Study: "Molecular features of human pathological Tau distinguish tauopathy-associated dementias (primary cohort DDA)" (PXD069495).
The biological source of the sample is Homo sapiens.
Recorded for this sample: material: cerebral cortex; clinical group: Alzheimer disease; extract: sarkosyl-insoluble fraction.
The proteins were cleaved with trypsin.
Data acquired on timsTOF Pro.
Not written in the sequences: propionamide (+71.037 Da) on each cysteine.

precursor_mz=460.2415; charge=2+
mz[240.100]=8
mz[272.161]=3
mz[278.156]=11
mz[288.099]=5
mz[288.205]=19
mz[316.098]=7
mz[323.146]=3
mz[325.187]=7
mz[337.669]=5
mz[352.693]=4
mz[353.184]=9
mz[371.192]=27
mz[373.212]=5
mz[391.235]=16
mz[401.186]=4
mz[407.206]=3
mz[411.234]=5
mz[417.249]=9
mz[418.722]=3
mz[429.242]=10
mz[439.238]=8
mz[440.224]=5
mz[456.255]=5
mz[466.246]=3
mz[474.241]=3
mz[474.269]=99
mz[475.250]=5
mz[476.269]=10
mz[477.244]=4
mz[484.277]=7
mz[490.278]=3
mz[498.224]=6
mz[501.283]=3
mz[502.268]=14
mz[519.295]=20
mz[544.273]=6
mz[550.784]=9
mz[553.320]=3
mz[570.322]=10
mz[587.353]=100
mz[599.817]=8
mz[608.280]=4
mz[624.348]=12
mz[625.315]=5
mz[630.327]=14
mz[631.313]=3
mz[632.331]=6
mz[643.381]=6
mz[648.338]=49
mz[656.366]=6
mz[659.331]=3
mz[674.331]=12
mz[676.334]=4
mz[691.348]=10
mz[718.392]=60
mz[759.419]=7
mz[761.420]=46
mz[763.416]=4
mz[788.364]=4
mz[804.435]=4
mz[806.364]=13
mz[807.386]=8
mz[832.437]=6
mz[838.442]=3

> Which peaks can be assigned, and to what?
y2 +LR at 288.21, y3 +E at 417.25, y4 +G at 474.27, y5 +L at 587.35, y6 +M at 718.39, y7 +N at 832.44, y4-H2O at 456.26, y5-NH3 at 570.32, b3-NH3 at 316.10

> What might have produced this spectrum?
SNMLGELR
Estimated probability: 99%